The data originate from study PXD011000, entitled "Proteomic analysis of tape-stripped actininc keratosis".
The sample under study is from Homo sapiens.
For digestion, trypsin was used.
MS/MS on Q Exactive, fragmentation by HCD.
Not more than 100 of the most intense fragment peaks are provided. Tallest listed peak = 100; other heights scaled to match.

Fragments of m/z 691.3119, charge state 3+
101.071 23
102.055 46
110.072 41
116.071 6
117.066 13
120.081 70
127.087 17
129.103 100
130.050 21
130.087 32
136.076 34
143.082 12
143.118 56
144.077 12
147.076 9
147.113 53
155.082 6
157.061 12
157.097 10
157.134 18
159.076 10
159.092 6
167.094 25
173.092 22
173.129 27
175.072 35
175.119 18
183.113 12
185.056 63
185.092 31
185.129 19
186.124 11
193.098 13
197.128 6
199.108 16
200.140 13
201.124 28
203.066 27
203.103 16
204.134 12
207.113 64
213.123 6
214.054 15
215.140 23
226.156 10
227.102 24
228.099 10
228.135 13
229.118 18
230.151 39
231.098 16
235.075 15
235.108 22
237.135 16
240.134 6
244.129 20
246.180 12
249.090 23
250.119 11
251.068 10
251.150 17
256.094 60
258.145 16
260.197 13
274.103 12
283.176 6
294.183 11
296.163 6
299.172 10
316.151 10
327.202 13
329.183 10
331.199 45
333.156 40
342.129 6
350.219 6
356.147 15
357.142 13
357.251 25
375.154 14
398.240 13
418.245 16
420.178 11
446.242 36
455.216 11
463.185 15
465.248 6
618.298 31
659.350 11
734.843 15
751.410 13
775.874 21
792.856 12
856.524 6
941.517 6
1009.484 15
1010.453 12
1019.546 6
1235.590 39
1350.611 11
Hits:
#1 DSATM[+15.9949]SLDPEEEAEH[+57.0215]PIK | 60%
#2 DSATM[+15.9949]SLDPEEEAE[+57.0215]HPIK | 10%
#3 anything else | 30%
The peaks do not settle the modification site.
Marked peaks, taking the likeliest candidate:
147.113 → y1
260.197 → y2
357.251 → y3
751.410 → y6
1009.484 → y8
1235.590 → y10
618.298 → y10²⁺
1350.611 → y11
775.874 → y13²⁺
203.066 → b2
274.103 → b3
375.154 → b4
129.103 → y1-H2O
130.087 → y1-NH3
185.056 → b2-H2O
256.094 → b3-H2O
357.142 → b4-H2O
175.072 → a2
316.151 → int. SLD
342.129 → int. DPE
356.147 → int. PEE
455.216 → int. LDPE
463.185 → int. M[+15.9949]SLD
102.055 → imm E
110.072 → imm H